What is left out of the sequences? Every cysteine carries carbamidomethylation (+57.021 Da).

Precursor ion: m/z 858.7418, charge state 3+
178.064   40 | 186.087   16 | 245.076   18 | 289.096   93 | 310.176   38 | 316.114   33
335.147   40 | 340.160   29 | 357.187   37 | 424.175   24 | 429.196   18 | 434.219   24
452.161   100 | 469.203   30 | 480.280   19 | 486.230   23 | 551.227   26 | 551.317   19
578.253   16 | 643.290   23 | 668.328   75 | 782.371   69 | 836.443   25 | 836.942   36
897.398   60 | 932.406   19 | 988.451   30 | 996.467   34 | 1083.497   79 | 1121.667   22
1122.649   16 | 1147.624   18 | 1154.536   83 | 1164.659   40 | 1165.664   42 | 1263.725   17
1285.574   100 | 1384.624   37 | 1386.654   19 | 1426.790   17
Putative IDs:
#1 [Carbamyl]-ANKEILDEAYVMASVDNPHVCR | 0.99
Formula: C108H172N32O37S2
Error: +1.3 ppm
Matched intensity: 54%
Protein's organism: Homo sapiens
Measured neutral mass: 2573.204 Da
Peak labels: 245.076 [int. DE], 316.114 [int. DEA], 335.147 [y2], 340.160 [b3-NH3], 357.187 [b3], 429.196 [int. LDEA], 434.219 [y3], 469.203 [b4-NH3], 486.230 [b4], 643.290 [y11 2+], 668.328 [y5], 782.371 [y6], 897.398 [y7], 988.451 [y17 2+], 996.467 [y8], 1083.497 [y9], 1154.536 [y10], 1285.574 [y11]

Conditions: Organism: Homo sapiens. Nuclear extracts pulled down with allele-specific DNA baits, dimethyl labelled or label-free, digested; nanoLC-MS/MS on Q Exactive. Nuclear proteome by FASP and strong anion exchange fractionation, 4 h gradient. Sample conditions: strain: LoVo. Protein digestion was performed with trypsin. The data were collected using HCD fragmentation.